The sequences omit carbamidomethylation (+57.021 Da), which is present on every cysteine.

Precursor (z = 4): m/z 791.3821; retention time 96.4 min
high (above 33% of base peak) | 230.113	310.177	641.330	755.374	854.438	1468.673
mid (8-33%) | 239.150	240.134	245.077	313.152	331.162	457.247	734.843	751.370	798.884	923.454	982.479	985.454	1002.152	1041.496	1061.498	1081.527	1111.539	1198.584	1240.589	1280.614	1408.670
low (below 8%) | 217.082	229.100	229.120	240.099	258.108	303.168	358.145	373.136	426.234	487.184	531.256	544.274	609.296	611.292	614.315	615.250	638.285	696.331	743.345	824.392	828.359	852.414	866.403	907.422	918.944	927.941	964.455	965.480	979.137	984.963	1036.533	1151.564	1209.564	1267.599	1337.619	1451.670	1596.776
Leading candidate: SAATLDAHSQVLDEQKPMEEQVNPSFYK
Confidence: 99%
Calculated mass: 3161.4975 Da; Share of listed intensity explained: 70%; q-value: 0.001; Organism: Caenorhabditis elegans; Cleavage: one end was not made by the enzyme; Order not shown by the fragments: S1-A2, L5-H8, S9-V11, D13-Q15, P17-M18, E20-Q21, Y27-K28
Identified fragments:
217.082 internal DE-CO
229.100 internal PM
229.120 internal LD
230.113 b3
240.099 internal EQ-H2O
245.077 internal DE
258.108 internal EQ
303.168 a4
310.177 y2
313.152 b4-H2O
331.162 b4
358.145 internal PME
373.136 internal DEQ
426.234 b5-H2O
457.247 y3
487.184 internal PMEE
544.274 y4
641.330 y5
734.843 y12^2
755.374 y6
798.884 y13^2
854.438 y7
964.455 b10-H2O
965.480 y8-NH3
984.963 y16^2
1002.152 y26^3
1041.496 y17^2
1081.527 b11
1111.539 y9
1198.584 y20^2
1240.589 y10
1451.670 y12-NH3
1468.673 y12
1596.776 y13

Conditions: The origin of the sample is Caenorhabditis elegans. The sample: material: whole animals, neuronal proteins labelled by TurboID; genotype: pan-neuronal pkc-1(A160E) gain of function; pan-neuronal TurboID; time: young adult; extract: streptavidin-enriched proteins, total peptides. Protein cleavage by trypsin. Tandem mass spectra were obtained on Q Exactive HF by means of HCD fragmentation.